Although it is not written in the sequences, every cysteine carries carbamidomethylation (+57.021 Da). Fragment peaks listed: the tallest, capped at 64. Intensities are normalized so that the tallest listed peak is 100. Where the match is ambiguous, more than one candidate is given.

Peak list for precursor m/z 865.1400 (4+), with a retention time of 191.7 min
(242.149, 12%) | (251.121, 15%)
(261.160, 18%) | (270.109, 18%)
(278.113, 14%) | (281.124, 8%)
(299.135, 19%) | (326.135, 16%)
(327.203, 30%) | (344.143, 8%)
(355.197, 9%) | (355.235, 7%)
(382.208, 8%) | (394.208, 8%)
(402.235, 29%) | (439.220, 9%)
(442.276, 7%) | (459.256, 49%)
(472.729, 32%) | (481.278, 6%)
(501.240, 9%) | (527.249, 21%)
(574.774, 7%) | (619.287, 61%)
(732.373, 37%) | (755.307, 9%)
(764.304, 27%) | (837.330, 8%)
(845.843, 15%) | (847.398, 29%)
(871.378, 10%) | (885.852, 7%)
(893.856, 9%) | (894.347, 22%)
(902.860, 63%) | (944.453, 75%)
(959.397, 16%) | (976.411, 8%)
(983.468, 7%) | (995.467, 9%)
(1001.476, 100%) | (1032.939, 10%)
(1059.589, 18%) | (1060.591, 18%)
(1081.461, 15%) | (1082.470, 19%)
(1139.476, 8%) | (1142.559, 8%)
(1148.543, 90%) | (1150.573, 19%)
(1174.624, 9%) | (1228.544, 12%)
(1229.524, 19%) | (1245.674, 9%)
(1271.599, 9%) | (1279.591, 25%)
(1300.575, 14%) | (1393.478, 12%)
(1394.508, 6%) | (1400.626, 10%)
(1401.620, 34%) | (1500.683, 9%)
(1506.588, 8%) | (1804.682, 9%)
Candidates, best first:
* LFPNSLDQTDMHGDSEYNIMFGPDICGPGTK with an M+1 precursor, 0.85
PTMs: only the fixed ones | Calculated mass: 3455.5108 Da | Bond coverage: 11 of 30 | Source protein: Calreticulin (CALR, P27797) | Position in protein: 112-142 | Species: Homo sapiens | Precursor neutral mass: 3456.531 Da (M+1 peak) | Order not shown by the fragments: L1-F2, P3-N18, P28-K31
Peak assignments:
b2: 261.160
internal-GPD: 270.109
internal-YN: 278.113
internal-PNS-H2O: 281.124
internal-PNS: 299.135
y4: 402.235
y5: 459.256
y9++: 472.729
y10++: 501.240
internal-PNSLD: 527.249
y11++: 574.774
y6: 619.287
y7: 732.373
y8: 847.398
y9: 944.453
y10-H2O: 983.468
y10: 1001.476
b18++: 1032.939
y11: 1148.543
y12: 1279.591

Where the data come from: The biological material was derived from Homo sapiens. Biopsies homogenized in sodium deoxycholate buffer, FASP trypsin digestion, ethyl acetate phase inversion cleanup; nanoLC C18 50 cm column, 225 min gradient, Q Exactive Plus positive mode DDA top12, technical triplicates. Sample conditions: material: colon mucosa biopsy (sigmoid); clinical group: healthy control; method: nanoLC C18, Q Exactive Plus, positive DDA, label-free. Proteins were proteolysed with trypsin. The experiment used HCD for fragmentation.